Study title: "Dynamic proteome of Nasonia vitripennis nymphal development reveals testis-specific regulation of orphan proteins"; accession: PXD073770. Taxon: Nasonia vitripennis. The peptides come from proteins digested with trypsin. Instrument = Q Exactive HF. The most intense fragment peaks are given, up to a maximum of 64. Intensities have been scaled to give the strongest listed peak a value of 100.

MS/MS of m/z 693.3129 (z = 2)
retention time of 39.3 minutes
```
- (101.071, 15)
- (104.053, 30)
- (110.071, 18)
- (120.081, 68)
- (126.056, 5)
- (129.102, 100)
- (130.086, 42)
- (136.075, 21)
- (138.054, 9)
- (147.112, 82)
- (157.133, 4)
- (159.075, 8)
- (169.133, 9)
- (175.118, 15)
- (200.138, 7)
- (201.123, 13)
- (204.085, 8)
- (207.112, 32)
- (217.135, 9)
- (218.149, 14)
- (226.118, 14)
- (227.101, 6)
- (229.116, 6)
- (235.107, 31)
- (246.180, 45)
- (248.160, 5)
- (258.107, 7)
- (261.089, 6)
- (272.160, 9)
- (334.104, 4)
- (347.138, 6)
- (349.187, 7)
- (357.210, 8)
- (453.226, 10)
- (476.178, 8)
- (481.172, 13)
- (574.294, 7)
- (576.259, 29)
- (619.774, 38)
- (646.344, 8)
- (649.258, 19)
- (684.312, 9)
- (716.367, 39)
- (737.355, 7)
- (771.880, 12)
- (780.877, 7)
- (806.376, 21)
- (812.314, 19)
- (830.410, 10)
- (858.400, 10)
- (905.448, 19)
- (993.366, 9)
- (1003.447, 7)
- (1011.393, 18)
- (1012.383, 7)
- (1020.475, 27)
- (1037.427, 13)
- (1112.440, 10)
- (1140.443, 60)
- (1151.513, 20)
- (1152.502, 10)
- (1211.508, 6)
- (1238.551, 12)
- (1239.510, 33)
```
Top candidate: FSMDVC(cam)RDEVK
How sure: 99%
Monoisotopic mass: 1384.6115 Da | Precursor mass error: -0.2 ppm | Bonds covered: 9 of 10 | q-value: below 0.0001 | From protein: glutamate dehydrogenase [NAD(P)(+)] (100123602, A0A7M7GH58) | Location: 142-152 | Species: Nasonia vitripennis | Order not shown by the fragments: R7-D8
Assignments: 104.053 immonium M | 120.081 immonium F | 129.102 y1-H2O+ | 130.086 y1-NH3+ | 147.112 y1+ | 201.123 internal EV-CO | 207.112 a2+ | 229.116 internal EV | 235.107 b2+ | 246.180 y2+ | 334.104 internal SMD | 357.210 y3-H2O+ | 453.226 y7++ | 481.172 b4+ | 576.259 y9++ | 619.774 y10++ | 646.344 y5+ | 684.312 precursor-H2O++ | 806.376 y6+ | 905.448 y7+ | 1003.447 y8-NH3+ | 1011.393 b8+ | 1020.475 y8+ | 1112.440 a9+ | 1140.443 b9+ | 1151.513 y9+ | 1211.508 a10+ | 1238.551 y10+ | 1239.510 b10+